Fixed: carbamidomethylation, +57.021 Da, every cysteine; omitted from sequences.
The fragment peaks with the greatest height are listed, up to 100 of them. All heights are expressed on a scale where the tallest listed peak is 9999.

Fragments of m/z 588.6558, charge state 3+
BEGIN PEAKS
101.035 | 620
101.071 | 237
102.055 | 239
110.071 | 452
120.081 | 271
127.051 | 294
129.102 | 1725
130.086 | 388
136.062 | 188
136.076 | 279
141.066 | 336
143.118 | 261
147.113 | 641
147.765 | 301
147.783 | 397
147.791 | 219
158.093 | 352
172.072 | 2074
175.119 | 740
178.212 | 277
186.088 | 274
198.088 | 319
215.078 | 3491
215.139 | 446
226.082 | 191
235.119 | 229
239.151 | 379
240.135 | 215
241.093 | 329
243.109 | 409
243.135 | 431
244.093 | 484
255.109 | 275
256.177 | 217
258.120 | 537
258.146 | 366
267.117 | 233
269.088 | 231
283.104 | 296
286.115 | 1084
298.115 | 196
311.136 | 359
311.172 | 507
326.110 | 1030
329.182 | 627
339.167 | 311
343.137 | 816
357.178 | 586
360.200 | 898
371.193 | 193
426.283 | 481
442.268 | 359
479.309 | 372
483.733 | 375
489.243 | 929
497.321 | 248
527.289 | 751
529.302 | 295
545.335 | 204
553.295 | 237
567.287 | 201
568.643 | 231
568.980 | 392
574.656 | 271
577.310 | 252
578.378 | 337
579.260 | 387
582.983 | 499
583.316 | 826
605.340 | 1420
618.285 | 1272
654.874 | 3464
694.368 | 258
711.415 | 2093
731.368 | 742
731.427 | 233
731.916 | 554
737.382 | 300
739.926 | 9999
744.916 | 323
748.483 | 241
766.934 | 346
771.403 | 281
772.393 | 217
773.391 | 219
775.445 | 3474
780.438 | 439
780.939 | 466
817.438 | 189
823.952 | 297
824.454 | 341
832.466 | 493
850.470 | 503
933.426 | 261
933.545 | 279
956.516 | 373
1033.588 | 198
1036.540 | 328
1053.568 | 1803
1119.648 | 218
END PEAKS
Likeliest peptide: [Acetyl]-GN[Deamidated]AGLVRPPKLEEGQR
How sure: 50%
Alternative assignments: [Acetyl]-GNAGLVRPPKLEEGQR at M+1 (40%)
A deamidated peptide is hard to tell from a heavier isotope of the unmodified one.
Neutral mass: 1762.946 Da
Peak identities for the first candidate: {"y1": 175.119, "y3": 360.200, "y4": 489.243, "y5": 618.285, "y6": 731.368, "y8": 956.516, "y9": 1053.568, "y9++": 527.289, "y10++": 605.340, "y11++": 654.874, "y12++": 711.415, "y13++": 739.926, "y14++": 775.445, "b10": 1033.588, "y1-NH3": 158.093, "y9-NH3": 1036.540, "y14-NH3++": 766.934, "y15-H2O++": 823.952, "y15-NH3++": 824.454, "precursor-NH3+++": 582.983, "internal-GQ": 186.088, "internal-LE-CO": 215.139, "internal-LE": 243.135, "internal-N[Deamidated]AG": 244.093, "internal-VR": 256.177, "internal-N[Deamidated]AGL": 357.178, "internal-GLVR": 426.283, "internal-RPPK": 479.309, "internal-PPKLEE": 694.368, "imm. Q": 101.071, "imm. E": 102.055, "precursor-NH3+++ isotope": 583.316}

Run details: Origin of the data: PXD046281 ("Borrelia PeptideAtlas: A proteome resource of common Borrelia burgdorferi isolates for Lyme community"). The sample analysed here came from Borreliella burgdorferi. Conditions of this sample: run type: fraction series; strain: B31-5A4; extract: total proteome, high pH reversed-phase fractionation; fraction: fraction 4.